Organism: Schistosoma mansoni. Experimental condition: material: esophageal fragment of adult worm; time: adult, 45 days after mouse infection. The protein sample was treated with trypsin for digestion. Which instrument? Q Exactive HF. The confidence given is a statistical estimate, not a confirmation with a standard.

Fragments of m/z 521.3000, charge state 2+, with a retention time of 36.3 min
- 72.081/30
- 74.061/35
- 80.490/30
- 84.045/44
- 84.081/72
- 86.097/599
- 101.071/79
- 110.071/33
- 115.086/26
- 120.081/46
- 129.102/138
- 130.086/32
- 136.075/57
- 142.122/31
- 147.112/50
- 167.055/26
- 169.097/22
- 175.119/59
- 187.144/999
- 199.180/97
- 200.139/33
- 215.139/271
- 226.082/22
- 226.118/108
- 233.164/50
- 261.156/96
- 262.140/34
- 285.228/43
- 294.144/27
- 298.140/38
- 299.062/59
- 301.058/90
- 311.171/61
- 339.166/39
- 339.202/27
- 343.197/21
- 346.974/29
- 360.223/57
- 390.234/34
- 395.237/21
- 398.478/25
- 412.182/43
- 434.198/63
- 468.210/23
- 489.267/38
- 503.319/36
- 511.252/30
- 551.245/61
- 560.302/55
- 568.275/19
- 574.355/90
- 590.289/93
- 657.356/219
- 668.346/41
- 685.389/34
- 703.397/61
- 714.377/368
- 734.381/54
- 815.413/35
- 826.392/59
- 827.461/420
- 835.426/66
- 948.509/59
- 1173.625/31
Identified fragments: 72.081 Imm-V | 74.061 a(1) | 84.045 Imm-E-18 | 84.081 Imm-K-17 | 86.097 Imm-L/I | 129.102 y(1)-18 | 130.086 y(1)-17 | 147.112 y(1) | 169.097 PA internal | 187.144 a(2) | 215.139 b(2) | 226.118 GPA internal | 298.140 PAE internal | 339.202 LGPA internal | 343.197 y(3)-17 | 360.223 y(3) | 412.182 PAEN internal | 489.267 y(4) | 511.252 PAENV internal | 560.302 y(5) | 657.356 y(6) | 714.377 y(7) | 827.461 y(8)
Possible peptides:
#1 TILGPAENVK (99%)
Modifications: none
Calculated monoisotopic mass: 1040.5866 Da
Mass error: -1.1 ppm
Explained intensity: 65%
Backbone bonds with an ion: 7 of 9
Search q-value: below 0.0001
Protein match: Mitochondrial-processing peptidase subunit beta (A0A3Q0KC72)
Residues: 193-202
Taxon: Schistosoma mansoni
Order not shown by the fragments: T1-I2, N8-V9